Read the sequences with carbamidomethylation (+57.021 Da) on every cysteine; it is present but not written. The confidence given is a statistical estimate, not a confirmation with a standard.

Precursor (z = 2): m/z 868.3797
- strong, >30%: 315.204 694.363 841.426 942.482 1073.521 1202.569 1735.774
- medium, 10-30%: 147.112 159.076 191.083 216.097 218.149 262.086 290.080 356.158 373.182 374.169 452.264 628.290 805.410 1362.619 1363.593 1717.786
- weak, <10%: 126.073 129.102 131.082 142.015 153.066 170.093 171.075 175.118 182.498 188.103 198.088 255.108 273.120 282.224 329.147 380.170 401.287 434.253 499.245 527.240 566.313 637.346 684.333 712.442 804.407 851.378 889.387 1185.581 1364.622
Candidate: ASNTCEMTFGANHPAK - 99%
Mods: only the fixed ones; Molecular formula: C71H110N22O25S2; Share of listed intensity explained: 66%; Bond coverage: 14 of 15; Protein: Acyl-CoA dehydrogenase (mmgC10, A0ABY3Z2E0); Residues: 262-277; Protein's organism: Streptomyces rimosus; Residues whose order the peaks leave open: A1-S2
Peak assignments: 129.102 y1-H2O; 131.082 a2; 147.112 y1; 159.076 b2; 188.103 NT-CO internal; 198.088 NT-H2O internal; 216.097 NT internal; 218.149 y2; 255.108 b3-H2O; 262.086 TC internal; 273.120 b3; 290.080 CE internal; 315.204 y3; 356.158 b4-H2O; 374.169 b4; 380.170 GANH internal; 434.253 y4-H2O; 452.264 y4; 566.313 y5; 637.346 y6; 694.363 y7; 841.426 y8; 942.482 y9; 1073.521 y10; 1202.569 y11; 1362.619 y12

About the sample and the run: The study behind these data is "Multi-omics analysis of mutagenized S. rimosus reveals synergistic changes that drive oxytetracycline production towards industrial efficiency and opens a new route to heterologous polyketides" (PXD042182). The biological source of the sample is Streptomyces rimosus subsp. rimosus. The protease here was trypsin. Tandem mass spectra were obtained on Q Exactive HF. Fragments with a clear isotope pattern were recalculated as singly charged ions.